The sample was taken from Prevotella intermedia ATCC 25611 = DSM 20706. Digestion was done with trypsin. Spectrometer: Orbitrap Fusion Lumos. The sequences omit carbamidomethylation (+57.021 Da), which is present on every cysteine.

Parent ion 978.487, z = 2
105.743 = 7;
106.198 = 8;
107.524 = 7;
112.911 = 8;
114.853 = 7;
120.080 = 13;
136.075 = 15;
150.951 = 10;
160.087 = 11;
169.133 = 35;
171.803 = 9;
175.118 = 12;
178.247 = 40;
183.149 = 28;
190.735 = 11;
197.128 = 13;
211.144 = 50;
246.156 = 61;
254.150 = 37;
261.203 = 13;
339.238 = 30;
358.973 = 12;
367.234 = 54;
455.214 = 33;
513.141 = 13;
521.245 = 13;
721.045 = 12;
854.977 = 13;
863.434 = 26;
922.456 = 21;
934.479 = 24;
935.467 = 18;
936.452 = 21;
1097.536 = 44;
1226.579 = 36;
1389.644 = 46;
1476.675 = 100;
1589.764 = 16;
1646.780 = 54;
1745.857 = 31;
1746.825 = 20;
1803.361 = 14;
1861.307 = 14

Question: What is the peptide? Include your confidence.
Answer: IPVGLSYEYANFQLDAR (prob. 0.90)

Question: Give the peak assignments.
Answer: y12 at 1476.675 | y2 at 246.156 | y14 at 1646.780 | b4 at 367.234 | b2 at 211.144 | y11 at 1389.644 | y9 at 1097.536 | internal PVG at 254.150 | y10 at 1226.579 | internal PV-CO at 169.133 | y15 at 1745.857 | a4 at 339.238 | a2 at 183.149 | y7 at 863.434 | y8 at 934.479 | y13 at 1589.764 | Y immonium at 136.075 | internal PV at 197.128 | F immonium at 120.080 | y1 at 175.118

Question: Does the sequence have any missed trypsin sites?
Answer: Missed sites: 0.

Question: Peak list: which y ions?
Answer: y1, y2, y7, y8, y9, y10, y11, y12, y13, y14 and y15.

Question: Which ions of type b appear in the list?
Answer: b2 and b4.